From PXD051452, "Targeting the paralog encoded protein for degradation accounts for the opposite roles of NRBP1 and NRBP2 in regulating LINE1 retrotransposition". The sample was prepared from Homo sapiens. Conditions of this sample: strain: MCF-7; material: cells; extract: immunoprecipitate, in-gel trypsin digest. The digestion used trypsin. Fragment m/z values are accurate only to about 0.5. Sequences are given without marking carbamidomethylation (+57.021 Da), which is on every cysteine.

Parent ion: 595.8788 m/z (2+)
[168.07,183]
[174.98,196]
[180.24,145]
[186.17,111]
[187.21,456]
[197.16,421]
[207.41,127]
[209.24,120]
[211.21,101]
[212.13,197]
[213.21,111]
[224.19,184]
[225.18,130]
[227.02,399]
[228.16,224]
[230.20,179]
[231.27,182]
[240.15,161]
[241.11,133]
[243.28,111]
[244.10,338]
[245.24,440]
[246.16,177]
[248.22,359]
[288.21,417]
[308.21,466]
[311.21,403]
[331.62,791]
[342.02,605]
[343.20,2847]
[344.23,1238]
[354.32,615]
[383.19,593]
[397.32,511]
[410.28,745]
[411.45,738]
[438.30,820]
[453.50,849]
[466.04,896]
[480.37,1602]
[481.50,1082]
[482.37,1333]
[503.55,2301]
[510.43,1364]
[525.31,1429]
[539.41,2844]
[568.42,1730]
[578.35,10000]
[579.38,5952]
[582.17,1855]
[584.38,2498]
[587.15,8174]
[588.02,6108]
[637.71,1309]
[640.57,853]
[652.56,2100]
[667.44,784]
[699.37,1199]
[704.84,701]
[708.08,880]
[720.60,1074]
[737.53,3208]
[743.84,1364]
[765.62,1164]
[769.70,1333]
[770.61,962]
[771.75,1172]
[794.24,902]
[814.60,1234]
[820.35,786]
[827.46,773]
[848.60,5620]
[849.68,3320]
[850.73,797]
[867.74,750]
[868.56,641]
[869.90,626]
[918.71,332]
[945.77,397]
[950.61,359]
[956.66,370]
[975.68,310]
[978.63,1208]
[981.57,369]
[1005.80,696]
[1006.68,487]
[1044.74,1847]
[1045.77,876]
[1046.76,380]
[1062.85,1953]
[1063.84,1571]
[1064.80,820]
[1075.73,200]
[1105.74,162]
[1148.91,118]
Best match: KGPE(me)LPLVPVK (confidence 90%)
PTMs: methylation on E4; Elemental formula: C57H99N13O14; Matched intensity: 32%; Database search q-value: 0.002; From protein: U5 small nuclear ribonucleoprotein 40 kDa protein (SNRNP40, Q96DI7); Location: 8-18; Taxon: Homo sapiens; Measured neutral mass: 1189.743 Da; Order not fixed by the main ion series: P3-E4, P6-V8
Annotated peaks: precursor-18(2+) 587.15, b8 848.60, b8 iso1 849.68, y3 343.20, b5 539.41, y9(2+) 503.55, y6 652.56, y10 1062.85, b10 1044.74, y10 iso1 1063.84, y7 765.62, b10 iso1 1045.77, y9 1005.80, y9 iso1 1006.68, b9 945.77, b2 186.17